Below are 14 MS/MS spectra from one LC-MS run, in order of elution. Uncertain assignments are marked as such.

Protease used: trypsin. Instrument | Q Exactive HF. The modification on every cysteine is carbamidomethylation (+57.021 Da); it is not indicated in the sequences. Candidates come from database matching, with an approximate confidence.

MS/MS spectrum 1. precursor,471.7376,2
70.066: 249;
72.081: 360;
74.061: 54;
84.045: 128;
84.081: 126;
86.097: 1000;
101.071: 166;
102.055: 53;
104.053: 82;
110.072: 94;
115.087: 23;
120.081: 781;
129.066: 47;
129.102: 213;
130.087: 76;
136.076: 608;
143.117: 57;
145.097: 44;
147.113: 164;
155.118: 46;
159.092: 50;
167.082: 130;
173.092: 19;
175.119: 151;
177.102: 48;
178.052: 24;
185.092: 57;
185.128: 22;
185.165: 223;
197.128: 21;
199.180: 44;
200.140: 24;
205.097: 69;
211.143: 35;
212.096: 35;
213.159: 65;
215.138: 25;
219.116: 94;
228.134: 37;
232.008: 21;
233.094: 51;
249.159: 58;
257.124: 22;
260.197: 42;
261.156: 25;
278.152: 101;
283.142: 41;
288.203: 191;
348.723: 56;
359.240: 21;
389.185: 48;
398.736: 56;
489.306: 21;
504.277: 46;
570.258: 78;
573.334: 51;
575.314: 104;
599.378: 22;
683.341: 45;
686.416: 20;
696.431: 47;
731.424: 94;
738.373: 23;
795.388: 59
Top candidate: FGYATDLR (high, 85%)
Elemental formula: C43H63N11O13
Explained intensity: 46%
Annotated peaks: immonium L/I 86.097, immonium F 120.081, immonium Y 136.076, y2+ 288.203, y1+ 175.119, y5+ 575.314, b2+ 205.097, immonium T 74.061, a2+ 177.102, y4+ 504.277, internal AT-CO 145.097, y6+ 738.373, internal AT 173.092

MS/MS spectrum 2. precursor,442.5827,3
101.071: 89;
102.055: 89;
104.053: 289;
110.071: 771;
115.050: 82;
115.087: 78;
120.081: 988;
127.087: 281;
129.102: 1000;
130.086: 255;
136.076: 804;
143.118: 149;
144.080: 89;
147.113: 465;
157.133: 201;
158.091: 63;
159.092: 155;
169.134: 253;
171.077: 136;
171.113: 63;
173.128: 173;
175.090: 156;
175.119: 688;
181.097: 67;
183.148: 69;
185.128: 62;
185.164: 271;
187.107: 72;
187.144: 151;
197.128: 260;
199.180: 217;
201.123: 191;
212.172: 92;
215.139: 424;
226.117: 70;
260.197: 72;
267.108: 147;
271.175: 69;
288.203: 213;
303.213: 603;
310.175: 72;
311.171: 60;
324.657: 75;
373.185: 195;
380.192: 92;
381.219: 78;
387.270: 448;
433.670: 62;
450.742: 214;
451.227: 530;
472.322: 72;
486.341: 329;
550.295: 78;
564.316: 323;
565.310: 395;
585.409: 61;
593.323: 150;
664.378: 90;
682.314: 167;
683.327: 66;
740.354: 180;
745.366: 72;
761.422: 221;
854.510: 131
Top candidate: HEIAIPVFDKR selected as M+1 (very high, 99%)
Elemental formula: C61H97N17O16
Explained intensity: 35%
Annotated peaks: immonium F 120.081, immonium H 110.071, y1+ 175.119, y2+ 303.213, b4+ 451.227, y4+ 565.310, b5+ 564.316, y6+ 761.422, b2+ 267.108, b3+ 380.192, y5+ 664.378, immonium E 102.055, y6++ 381.219, b4++ 226.117, y1-NH3+ 158.091

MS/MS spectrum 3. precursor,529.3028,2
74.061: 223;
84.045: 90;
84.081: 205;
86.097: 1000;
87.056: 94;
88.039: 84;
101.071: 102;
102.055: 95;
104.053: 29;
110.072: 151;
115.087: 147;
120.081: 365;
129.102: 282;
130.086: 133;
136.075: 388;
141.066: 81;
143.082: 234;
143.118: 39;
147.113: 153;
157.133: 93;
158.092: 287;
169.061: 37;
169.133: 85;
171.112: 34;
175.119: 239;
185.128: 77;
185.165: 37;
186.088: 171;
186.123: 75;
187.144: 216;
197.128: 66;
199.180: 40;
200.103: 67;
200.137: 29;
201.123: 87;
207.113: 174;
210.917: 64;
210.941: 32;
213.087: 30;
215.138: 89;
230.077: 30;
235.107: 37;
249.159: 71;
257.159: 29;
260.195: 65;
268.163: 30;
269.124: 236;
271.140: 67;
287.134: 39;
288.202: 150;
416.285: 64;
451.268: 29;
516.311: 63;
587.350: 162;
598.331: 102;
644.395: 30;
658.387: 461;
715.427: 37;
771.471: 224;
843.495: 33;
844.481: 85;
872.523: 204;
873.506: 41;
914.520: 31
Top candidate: AAAGAAIDGVLK selected as M+1 (high, 85%)
Elemental formula: C46H81N13O15
Explained intensity: 33%
Annotated peaks: immonium L/I 86.097, y1-H2O+ 129.102, b2+ 143.082, immonium K-NH3 84.081, y1+ 147.113, a2+ 115.087, y1-NH3+ 130.086, immonium D 88.039, a3+ 186.123, internal AAG 200.103, b4+ 271.140, y2+ 260.195, y4+ 416.285, y7+ 715.427, y9+ 843.495, y10+ 914.520, y6+ 644.395

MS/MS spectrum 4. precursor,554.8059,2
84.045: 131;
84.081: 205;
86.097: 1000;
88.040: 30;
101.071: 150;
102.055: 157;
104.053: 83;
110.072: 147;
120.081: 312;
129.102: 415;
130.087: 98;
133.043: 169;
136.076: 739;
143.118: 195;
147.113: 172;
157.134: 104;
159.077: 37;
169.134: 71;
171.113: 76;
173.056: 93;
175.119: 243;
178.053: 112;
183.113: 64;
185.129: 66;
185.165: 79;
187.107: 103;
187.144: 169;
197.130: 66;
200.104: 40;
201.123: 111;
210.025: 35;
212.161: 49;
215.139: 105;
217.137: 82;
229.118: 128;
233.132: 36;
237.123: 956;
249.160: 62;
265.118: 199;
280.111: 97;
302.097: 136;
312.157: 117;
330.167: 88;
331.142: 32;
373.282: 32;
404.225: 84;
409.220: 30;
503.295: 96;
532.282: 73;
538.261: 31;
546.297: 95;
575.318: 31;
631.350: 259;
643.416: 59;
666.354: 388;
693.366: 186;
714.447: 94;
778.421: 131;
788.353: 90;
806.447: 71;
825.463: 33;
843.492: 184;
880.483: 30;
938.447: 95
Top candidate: TYEAAAQILK selected as M+1 (moderate, 70%)
Annotated peaks: immonium L/I 86.097, a2+ 237.123, immonium Y 136.076, y1-H2O+ 129.102, immonium K-NH3 84.081, b2+ 265.118, y8+ 843.492, y1+ 147.113, immonium E 102.055, immonium Q 101.071, immonium E-H2O 84.045, y1-NH3+ 130.087, y7+ 714.447, y6+ 643.416, y3+ 373.282

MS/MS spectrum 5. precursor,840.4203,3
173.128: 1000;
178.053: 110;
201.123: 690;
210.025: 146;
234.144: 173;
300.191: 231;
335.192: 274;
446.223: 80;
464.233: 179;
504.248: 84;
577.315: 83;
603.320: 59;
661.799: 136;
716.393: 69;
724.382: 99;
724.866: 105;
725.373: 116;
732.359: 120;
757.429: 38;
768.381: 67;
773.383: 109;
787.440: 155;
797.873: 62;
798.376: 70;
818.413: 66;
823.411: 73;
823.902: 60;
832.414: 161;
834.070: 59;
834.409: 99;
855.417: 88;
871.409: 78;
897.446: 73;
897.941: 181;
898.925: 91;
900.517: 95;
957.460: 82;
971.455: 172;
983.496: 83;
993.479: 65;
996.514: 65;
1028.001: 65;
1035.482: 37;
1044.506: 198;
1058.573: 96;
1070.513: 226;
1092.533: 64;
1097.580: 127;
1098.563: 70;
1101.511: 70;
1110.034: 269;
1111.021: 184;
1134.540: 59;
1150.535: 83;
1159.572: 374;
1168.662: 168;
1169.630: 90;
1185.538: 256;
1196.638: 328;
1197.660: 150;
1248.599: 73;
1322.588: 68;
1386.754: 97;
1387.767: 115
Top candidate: TVVMGIRPENVHDSQMFIETSK selected as M+1 (very high, 99%)
Elemental formula: C108H176N30O35S2
Explained intensity: 71%
Annotated peaks: a2+ 173.128, b2+ 201.123, y20++ 1159.572, b11+ 1196.638, y3+ 335.192, y19++ 1110.034, y10+ 1185.538, b3+ 300.191, y9+ 1070.513, y18++ 1044.506, b16++ 897.941, y4+ 464.233, y2+ 234.144, b17++ 971.455, b15++ 832.414, y11++ 661.799, b10+ 1097.580, b13++ 13C 725.373, b13++ 724.866, prec-NH3+++ 834.409, y6+ 724.382, y7+ 855.417, y5+ 577.315, y8+ 983.496, y20-H2O++ 1150.535, y4-H2O+ 446.223, b15-H2O++ 823.411, y19-NH3++ 1101.511, y11+ 1322.588, b14++ 768.381, b18++ 1028.001, b19++ 1092.533, b15-NH3++ 823.902, b20-NH3++ 1134.540, prec-H2O+++ 834.070, b7+ 757.429, y18-H2O++ 1035.482

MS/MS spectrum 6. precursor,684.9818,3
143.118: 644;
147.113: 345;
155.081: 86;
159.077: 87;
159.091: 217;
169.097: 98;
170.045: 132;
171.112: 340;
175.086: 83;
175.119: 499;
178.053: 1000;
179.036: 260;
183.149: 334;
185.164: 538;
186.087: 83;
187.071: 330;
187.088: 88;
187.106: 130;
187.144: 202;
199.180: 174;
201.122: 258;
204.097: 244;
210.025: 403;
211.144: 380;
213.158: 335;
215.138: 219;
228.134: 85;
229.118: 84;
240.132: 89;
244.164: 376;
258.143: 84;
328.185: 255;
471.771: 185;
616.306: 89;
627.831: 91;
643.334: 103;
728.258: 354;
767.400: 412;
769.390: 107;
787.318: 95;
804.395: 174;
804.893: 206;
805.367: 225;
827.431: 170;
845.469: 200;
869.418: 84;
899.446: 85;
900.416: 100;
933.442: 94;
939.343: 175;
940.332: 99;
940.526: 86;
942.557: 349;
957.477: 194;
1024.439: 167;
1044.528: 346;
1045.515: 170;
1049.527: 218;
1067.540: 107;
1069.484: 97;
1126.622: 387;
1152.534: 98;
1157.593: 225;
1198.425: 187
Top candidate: ADEEGERIPLTICDYDR selected as M+1 (moderate, 65%)
Annotated peaks: y1+ 175.119, y5+ 728.258, b2+ 187.071, y13++ 13C 804.893, y13++ 804.395, b8+ 900.416, y9+ 1152.534, b7+ 787.318, y15++ 933.442, a2+ 159.077

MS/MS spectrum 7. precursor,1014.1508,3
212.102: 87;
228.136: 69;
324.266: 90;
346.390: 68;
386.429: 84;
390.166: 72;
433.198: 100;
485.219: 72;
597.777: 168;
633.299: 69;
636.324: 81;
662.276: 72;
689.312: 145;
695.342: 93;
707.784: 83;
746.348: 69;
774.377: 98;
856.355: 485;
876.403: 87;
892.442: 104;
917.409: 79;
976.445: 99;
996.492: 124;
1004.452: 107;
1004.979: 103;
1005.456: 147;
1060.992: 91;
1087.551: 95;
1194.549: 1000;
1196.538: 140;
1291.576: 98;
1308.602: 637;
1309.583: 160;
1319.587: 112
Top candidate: LPYEDALDGISNTQTINPGALGHNDEER selected as M+1 (moderate, 80%)
Annotated peaks: y11+ 1194.549, y12+ 1308.602, y7+ 856.355, y11++ 597.777, b6+ 689.312, y3+ 433.198, y12-NH3+ 1291.576, b10+ 1087.551, internal NP 212.102, y16++ 876.403, b8+ 917.409, y5+ 662.276, internal PYE 390.166, y8++ 485.219

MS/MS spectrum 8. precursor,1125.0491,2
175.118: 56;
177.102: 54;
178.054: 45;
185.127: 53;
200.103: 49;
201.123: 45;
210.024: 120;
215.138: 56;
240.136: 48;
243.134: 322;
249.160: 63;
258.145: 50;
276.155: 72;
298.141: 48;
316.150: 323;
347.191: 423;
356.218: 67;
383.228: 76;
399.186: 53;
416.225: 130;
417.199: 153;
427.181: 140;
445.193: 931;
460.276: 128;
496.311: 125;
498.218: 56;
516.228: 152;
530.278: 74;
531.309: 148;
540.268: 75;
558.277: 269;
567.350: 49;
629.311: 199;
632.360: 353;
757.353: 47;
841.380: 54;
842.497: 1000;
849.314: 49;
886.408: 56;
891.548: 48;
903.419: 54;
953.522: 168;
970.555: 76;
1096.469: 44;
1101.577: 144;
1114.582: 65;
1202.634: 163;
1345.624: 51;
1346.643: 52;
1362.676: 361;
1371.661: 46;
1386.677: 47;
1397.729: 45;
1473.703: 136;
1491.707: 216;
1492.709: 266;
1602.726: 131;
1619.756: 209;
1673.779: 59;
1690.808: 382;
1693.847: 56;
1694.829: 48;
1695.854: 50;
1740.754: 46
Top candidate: SDIEIAQECTMQPITAIAEK selected as M+1 (very high, 99%)
Elemental formula: C94H158N24O35S2
Explained intensity: 79%
Annotated peaks: y8+ 842.497, b4+ 445.193, y3+ 347.191, y15+ 1690.808, y12+ 1362.676, y6+ 632.360, b3+ 316.150, internal IE 243.134, b5+ 558.277, y13+ 13C 1492.709, y13+ 1491.707, y14+ 1619.756, b6+ 629.311, y9-NH3+ 953.522, y11+ 1202.634, a4+ 417.199, y5+ 531.309, b4-H2O+ 427.181, y13-H2O+ 1473.703, y4+ 460.276, internal PITAI 496.311, internal PITA 383.228, y9+ 970.555, b5-H2O+ 540.268, a5+ 530.278, y2+ 276.155, internal IEI 356.218, y15-NH3+ 1673.779, b8+ 886.408, internal IT 215.138, internal IA 185.127, y2-H2O+ 258.145, internal PITAIA 567.350, internal AQ 200.103, b3-H2O+ 298.141

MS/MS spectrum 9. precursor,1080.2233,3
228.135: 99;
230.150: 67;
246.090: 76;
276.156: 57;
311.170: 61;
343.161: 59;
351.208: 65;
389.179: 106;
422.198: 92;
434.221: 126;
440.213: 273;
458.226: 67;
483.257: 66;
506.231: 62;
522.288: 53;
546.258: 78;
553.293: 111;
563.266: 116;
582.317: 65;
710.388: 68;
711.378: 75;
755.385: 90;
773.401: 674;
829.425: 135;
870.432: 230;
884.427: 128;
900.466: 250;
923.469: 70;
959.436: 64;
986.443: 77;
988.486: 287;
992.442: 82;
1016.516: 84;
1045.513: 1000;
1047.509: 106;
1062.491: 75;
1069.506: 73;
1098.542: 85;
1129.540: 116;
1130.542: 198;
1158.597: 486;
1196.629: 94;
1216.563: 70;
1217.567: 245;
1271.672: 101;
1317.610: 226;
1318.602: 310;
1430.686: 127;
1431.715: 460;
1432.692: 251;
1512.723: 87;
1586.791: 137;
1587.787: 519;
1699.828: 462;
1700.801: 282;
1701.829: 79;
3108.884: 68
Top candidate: EQQTKPAST[+27.9949]VVEGENLDLLIGSQPLEGTEK (very low, 25%); alternatively EQQTKPAS[+27.9949]TVVEGENLDLLIGSQPLEGTEK (very low, 5%); alternatively EQQT[+27.9949]KPASTVVEGENLDLLIGSQPLEGTEK (very low, 5%)
Same sequence; the site is what is uncertain.
Annotated peaks, assuming the first: y10+ 1045.513, y7+ 773.401, y11+ 1158.597, b27++ 1431.715, y9+ 988.486, b8+ 870.432, y8-NH3+ 884.427, y4+ 434.221, y5+ 563.266, y12+ 1271.672, internal NL 228.135, y7-H2O+ 755.385, b14+ 1512.723, b10+ 1098.542, internal TK 230.150, internal NLD 343.161, y2+ 276.156

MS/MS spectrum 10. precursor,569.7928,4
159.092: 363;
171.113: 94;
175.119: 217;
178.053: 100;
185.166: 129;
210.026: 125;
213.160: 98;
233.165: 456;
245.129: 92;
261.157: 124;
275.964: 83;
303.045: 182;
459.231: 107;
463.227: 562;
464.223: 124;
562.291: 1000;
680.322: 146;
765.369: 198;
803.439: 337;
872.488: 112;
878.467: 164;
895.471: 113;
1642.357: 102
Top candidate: GKDLVHFFNEDGLGAIVNSSR selected as M+1 (high, 90%)
Elemental formula: C100H155N29O32
Explained intensity: 57%
Annotated peaks: y5+ 562.291, y4+ 463.227, y8+ 803.439, y1+ 175.119, b14++ 765.369, b12++ 680.322, internal LV-CO 185.166, internal LV 213.160, internal GL 171.113, y2-NH3+ 245.129

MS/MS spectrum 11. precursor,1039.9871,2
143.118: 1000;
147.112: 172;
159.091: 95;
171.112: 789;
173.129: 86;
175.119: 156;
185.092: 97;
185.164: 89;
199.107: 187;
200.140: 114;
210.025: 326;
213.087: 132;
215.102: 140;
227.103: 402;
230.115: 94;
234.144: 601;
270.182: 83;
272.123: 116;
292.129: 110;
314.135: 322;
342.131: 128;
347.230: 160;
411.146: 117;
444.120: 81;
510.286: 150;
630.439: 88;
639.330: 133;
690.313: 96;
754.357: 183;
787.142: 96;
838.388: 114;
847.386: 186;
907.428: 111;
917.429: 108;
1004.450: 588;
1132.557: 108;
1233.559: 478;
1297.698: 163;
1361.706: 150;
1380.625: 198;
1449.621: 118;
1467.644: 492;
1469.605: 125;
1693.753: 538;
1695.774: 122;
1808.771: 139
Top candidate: GIVDPESFTQSYDEYISK selected as M+1 (very high, 99%)
Elemental formula: C93H136N20O34
Explained intensity: 75%
Annotated peaks: a2+ 143.118, b2+ 171.112, y2+ 234.144, y8+ 1004.450, y14+ 1693.753, y12+ 1467.644, y10+ 1233.559, internal PE 227.103, internal PES 314.135, y11+ 1380.625, internal PE-CO 199.107, y14++ 847.386, y6+ 754.357, y1+ 147.112, y3+ 347.230, y4+ 510.286, internal VD 215.102, y15+ 1808.771, y5+ 639.330, internal DP 213.087, internal DPE 342.131, y14-H2O++ 838.388, y7+ 917.429, internal DP-CO 185.092, b3+ 270.182

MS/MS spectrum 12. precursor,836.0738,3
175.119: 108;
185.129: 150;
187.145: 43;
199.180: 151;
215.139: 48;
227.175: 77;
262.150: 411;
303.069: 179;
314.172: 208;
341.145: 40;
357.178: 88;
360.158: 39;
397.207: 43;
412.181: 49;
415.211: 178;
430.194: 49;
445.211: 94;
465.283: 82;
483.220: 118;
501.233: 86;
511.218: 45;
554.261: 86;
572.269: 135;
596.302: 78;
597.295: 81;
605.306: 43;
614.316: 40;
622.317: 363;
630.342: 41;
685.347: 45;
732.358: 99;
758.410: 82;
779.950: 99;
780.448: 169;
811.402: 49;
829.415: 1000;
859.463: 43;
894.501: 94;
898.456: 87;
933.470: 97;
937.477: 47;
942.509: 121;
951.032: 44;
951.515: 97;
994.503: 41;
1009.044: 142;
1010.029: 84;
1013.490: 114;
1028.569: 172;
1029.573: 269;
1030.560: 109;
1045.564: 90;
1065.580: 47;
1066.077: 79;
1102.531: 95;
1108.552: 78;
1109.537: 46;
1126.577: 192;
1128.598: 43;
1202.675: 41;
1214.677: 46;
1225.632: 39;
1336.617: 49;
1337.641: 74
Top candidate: ASEAAAAIGEGLQSFCIPGSVADQR selected as M+1 (high, 90%)
Elemental formula: C105H169N31O38S
Explained intensity: 34%
Annotated peaks: y8+ 829.415, y8++ 415.211, b7+ 572.269, y9+ 942.509, b6-H2O+ 483.220, y1+ 175.119, y7+ 732.358, y10+ 1102.531, internal IGEG 357.178, b6+ 501.233, b7-H2O+ 554.261, y8-H2O+ 811.402, b5-H2O+ 412.181, b5+ 430.194, y12+ 1336.617, y22++ 1109.537, b8+ 685.347, b4-H2O+ 341.145

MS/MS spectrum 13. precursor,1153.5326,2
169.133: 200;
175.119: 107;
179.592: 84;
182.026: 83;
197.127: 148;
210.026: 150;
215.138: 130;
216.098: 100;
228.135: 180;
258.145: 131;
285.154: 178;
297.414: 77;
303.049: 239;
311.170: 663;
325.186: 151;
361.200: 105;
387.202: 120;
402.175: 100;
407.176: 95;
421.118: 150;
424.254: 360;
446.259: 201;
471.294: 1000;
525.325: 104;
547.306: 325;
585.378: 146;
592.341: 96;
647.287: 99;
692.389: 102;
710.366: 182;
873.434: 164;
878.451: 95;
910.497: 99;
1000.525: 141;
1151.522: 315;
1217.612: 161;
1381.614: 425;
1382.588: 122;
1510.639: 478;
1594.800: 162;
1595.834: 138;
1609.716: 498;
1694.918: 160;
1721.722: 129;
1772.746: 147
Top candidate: INGFTYVETEYDYYTGELK selected as M+1 (very high, 99%)
Elemental formula: C107H149N21O36
Explained intensity: 33%
Annotated peaks: y13+ 1609.716, y12+ 1510.639, y11+ 1381.614, y5+ 547.306, y9+ 1151.522, y4+ 446.259, y6+ 710.366, b2+ 228.135, b3+ 285.154, y7+ 873.434

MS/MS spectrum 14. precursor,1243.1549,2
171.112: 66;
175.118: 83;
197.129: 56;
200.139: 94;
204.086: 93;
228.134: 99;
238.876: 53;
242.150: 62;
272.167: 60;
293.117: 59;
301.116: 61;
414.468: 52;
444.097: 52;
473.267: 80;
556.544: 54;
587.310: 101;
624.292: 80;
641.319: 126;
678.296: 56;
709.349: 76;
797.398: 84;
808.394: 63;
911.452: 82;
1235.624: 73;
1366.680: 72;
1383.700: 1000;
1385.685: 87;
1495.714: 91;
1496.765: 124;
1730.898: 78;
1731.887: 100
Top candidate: NILGNEIAYIPQAAMNALNPTQK selected as M+1 (high, 90%)
Elemental formula: C109H178N30O34S
Explained intensity: 61%
Annotated peaks: y13+ 1383.700, b6+ 641.319, y14+ 1496.765, y5+ 587.310, y16+ 13C 1731.887, b2+ 228.134, a2+ 200.139, y4+ 473.267, b6-NH3+ 624.292, y16+ 1730.898, y13-NH3+ 1366.680, internal LG 171.112